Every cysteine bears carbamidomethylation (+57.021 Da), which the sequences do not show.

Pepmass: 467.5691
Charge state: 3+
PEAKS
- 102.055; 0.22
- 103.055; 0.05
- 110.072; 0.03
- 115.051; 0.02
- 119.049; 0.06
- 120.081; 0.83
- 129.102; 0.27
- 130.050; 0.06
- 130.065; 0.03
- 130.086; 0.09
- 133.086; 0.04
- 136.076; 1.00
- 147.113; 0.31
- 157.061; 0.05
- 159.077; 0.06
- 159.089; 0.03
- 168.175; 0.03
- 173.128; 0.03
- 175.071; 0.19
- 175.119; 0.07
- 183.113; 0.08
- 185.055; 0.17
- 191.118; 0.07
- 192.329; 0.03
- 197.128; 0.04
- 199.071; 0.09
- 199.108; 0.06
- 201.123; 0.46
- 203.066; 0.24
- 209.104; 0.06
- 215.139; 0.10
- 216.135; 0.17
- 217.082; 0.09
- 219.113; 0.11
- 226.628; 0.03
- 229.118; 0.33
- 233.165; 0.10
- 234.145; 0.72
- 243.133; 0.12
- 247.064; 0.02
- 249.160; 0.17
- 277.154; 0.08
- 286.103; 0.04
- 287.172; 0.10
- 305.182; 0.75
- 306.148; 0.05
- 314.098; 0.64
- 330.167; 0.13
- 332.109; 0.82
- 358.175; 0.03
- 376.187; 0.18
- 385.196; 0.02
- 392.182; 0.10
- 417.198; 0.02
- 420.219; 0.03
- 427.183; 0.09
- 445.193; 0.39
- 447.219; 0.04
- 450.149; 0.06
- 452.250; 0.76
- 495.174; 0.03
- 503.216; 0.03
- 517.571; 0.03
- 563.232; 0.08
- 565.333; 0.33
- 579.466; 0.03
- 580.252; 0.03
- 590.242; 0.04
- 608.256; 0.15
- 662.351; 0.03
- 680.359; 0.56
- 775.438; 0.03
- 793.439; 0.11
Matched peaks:
Imm-E 102.055
Imm-F 120.081
y1-H2O 129.102
y1-NH3 130.086
Imm-Y 136.076
y1 147.113
int. AS 159.077
a2 175.071
b2-H2O 185.055
int. FA-CO 191.118
int. SE-H2O 199.071
int. LD-CO 201.123
b2 203.066
int. EL-CO 215.139
y2-H2O 216.135
int. SE 217.082
int. FA 219.113
y4++ 226.628
int. LD 229.118
y2 234.145
int. EL 243.133
int. LY-CO 249.160
int. LY 277.154
y3-H2O 287.172
y3 305.182
b3-H2O 314.098
int. SEL 330.167
b3 332.109
int. DLF 376.187
int. YLD 392.182
a4 417.198
b4-H2O 427.183
b4 445.193
y4 452.250
y5 565.333
b5-H2O 590.242
b5 608.256
y6-H2O 662.351
y6 680.359
y7-H2O 775.438
y7 793.439
Possible peptides: {"DSELYLDLFASK": 0.99}
Elemental formula: C64H97N13O22
Bonds covered: 10 of 11
Organism: Danio rerio
Measured neutral mass: 1399.685 Da

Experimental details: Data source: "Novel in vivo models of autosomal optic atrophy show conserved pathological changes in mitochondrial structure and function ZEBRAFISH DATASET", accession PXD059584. The sample derives from Danio rerio. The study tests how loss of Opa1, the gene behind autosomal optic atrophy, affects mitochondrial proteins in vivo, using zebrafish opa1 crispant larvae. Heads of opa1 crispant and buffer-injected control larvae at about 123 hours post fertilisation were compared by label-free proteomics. Sample details: material: larval heads. Proteolytic enzyme: trypsin. Measured on Q Exactive. The peak lists were processed by MaxQuant, which moves fragments of known charge to their 1+ m/z.